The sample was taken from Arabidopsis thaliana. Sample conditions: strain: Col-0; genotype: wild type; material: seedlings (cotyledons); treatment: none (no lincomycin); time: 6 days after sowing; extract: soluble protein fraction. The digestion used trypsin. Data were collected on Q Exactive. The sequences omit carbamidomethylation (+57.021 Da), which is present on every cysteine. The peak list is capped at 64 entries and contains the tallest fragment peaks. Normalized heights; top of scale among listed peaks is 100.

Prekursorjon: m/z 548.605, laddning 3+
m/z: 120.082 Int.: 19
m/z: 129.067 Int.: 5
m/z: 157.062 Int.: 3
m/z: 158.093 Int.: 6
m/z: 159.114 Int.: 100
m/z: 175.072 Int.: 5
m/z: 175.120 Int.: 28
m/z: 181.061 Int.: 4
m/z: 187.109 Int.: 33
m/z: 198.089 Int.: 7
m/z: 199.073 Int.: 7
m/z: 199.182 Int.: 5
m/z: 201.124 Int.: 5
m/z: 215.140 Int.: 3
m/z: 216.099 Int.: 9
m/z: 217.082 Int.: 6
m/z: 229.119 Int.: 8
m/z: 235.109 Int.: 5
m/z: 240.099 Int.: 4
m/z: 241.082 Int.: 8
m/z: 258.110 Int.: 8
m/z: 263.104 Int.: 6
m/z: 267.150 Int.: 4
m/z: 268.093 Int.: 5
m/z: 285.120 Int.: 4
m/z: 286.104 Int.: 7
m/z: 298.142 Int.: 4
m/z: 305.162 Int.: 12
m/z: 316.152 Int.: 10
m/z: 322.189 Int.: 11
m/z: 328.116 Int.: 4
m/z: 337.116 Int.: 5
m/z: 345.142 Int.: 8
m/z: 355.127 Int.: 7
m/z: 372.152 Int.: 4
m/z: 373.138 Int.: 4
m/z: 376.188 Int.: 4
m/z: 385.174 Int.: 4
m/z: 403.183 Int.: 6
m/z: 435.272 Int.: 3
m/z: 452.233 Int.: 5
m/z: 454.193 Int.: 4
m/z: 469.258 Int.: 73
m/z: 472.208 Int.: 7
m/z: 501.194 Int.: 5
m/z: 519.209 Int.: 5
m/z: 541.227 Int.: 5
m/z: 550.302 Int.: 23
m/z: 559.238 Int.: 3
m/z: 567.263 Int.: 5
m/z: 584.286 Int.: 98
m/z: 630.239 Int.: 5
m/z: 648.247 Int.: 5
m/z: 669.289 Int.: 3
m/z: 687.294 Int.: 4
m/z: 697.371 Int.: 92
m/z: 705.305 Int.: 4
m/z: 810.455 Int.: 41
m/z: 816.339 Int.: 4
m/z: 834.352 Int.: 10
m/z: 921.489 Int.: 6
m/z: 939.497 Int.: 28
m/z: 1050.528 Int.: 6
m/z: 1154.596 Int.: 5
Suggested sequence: SVESSSQELLDFFR, probability 99%
PTMs: none | Calculated mass: 1642.7839 Da | Explained intensity: 85% | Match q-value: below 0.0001 | Order not shown by the fragments: S1-V2, S6-Q7
Explained peaks: y1 at 175.120, y2 at 322.189, y3 at 469.258, y4 at 584.286, y5 at 697.371, y6 at 810.455, y7 at 939.497, y9 at 1154.596, b2 at 187.109, b3 at 316.152, b4 at 403.183, b7 at 705.305, b8 at 834.352, y1-NH3 at 158.093, y2-NH3 at 305.162, y3-NH3 at 452.233, y4-NH3 at 567.263, y7-H2O at 921.489, y8-NH3 at 1050.528, b3-H2O at 298.142, b4-H2O at 385.174, b5-H2O at 472.208, b6-H2O at 559.238, b7-H2O at 687.294, b8-H2O at 816.339, a2 at 159.114, internal SS-H2O at 157.062, internal SS at 175.072, internal SQ-H2O at 198.089, internal ES-H2O at 199.073, internal VE-CO at 201.124, internal SQ at 216.099, internal ES at 217.082, internal VE at 229.119, internal DF-CO at 235.109, internal QE-H2O at 240.099, internal QE at 258.110, internal DF at 263.104, internal SQE at 345.142, internal LDF at 376.188, Imm-F at 120.082